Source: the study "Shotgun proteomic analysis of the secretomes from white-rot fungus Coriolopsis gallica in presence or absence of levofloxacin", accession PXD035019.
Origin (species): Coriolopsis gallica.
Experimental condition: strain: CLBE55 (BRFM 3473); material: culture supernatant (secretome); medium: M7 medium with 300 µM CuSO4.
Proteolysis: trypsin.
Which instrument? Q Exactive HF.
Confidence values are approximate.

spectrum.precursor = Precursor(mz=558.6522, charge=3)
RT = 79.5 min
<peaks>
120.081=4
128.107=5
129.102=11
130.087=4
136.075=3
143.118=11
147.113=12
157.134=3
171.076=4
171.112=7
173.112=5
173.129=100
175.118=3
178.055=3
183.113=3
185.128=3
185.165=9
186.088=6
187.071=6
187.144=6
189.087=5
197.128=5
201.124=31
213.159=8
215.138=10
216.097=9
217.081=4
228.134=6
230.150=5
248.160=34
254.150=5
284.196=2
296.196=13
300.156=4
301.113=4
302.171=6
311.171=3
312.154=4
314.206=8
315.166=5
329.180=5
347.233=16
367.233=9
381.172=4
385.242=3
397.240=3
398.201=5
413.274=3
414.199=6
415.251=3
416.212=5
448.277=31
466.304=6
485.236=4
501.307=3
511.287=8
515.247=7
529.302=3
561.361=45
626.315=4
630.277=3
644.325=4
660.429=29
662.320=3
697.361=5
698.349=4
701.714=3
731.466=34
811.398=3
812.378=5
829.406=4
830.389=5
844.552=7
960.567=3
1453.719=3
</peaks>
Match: SINTLNADLAVITVTK picked at isotope +1, probable, 90%
Monoisotopic mass: 1671.9407 Da; Explained intensity: 84%; Bond coverage: 12 of 15; Measured neutral mass: 1672.935 Da (M+1 peak)
Peaks accounted for:
m/z 173.129: a2
m/z 561.361: y5
m/z 731.466: y7
m/z 248.160: y2
m/z 448.277: y4
m/z 201.124: b2
m/z 660.429: y6
m/z 347.233: y3
m/z 296.196: int VIT-H2O
m/z 147.113: y1
m/z 129.102: y1-H2O
m/z 143.118: int AV-CO
m/z 215.138: int TL
m/z 185.165: int VI-CO
m/z 216.097: int NT
m/z 314.206: int VIT
m/z 213.159: int VI
m/z 511.287: b5-H2O
m/z 171.112: int AV
m/z 844.552: y8
m/z 186.088: int NA
m/z 414.199: int LNAD
m/z 302.171: int TVT
m/z 187.071: int AD
m/z 187.144: int TL-CO
m/z 228.134: int IN
m/z 230.150: y2-H2O
m/z 398.201: b4-H2O
m/z 329.180: int INT
m/z 812.378: b8-NH3
m/z 197.128: int TL-H2O
m/z 416.212: b4
m/z 315.166: b3
m/z 130.087: y1-NH3
m/z 300.156: int ADL
m/z 626.315: b6-NH3
m/z 829.406: b8
m/z 301.113: int NAD
m/z 385.242: int AVIT
m/z 183.113: b2-H2O
m/z 529.302: b5
m/z 311.171: int INT-H2O
m/z 415.251: int ITVT
m/z 185.128: int LA
m/z 501.307: a5
m/z 413.274: int VITV
m/z 157.134: int LA-CO
m/z 811.398: b8-H2O
m/z 284.196: int LAV